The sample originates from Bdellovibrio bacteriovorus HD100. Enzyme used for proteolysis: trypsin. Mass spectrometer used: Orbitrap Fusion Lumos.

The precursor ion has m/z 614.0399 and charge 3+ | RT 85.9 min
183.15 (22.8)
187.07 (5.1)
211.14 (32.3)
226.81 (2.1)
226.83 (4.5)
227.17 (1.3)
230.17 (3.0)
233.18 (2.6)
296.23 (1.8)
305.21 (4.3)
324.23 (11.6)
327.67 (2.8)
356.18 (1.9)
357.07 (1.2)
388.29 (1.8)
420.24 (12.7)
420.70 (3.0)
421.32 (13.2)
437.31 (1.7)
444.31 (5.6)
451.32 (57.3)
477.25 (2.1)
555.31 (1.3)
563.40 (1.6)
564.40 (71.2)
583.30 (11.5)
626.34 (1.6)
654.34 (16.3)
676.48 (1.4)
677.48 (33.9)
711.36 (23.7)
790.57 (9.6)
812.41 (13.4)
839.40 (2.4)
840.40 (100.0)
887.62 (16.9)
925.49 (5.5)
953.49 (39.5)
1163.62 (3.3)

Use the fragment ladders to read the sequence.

Neutral mass 1839.098 Da (precursor m/z 614.0399, 3+).

From the C-terminus, the y series, with water plus one proton (19.018) as its origin:
y1 451.32: +432.30 = K(+304.21)
y2 564.40: +113.08 = L/I
y3 677.48: +113.08 = L/I
y4 790.57: +113.09 = L/I
y5 887.62: +97.05 = P
Remaining mass between the last y ion and MH+: 952.49 = an unresolved gap

b ladder (N-terminus first), start = proton (1.007):
b1 420.24: +419.23 = D with the terminal +304.21
b2 583.30: +163.06 = Y
b3 654.34: +71.04 = A
b4 711.36: +57.02 = G
b5 840.40: +129.04 = E
b6 953.49: +113.09 = L/I
b8 1163.62: +210.13 = maybe L/I + P; order not shown
Beyond the last b ion, up to the whole peptide (MH+, less water): 658.47 = an unresolved gap

The peptide matched here is [TMTpro]-DYAGEIPLILK[TMTpro]; its mass is calculated as 1839.100 Da. Note that the steps do not separate L from I.

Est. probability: 0.99
Assigned peaks:
* 183.15 = IP-CO internal
* 187.07 = GE internal
* 211.14 = IP internal
* 227.17 = LI internal
* 305.21 = tag ion
* 324.23 = IPL internal
* 420.24 = b1
* 437.31 = IPLI internal
* 444.31 = y5 2+
* 451.32 = y1
* 555.31 = a2
* 564.40 = y2
* 583.30 = b2
* 626.34 = a3
* 654.34 = b3
* 677.48 = y3
* 711.36 = b4
* 790.57 = y4
* 812.41 = a5
* 840.40 = b5
* 887.62 = y5
* 925.49 = a6
* 953.49 = b6
* 1163.62 = b8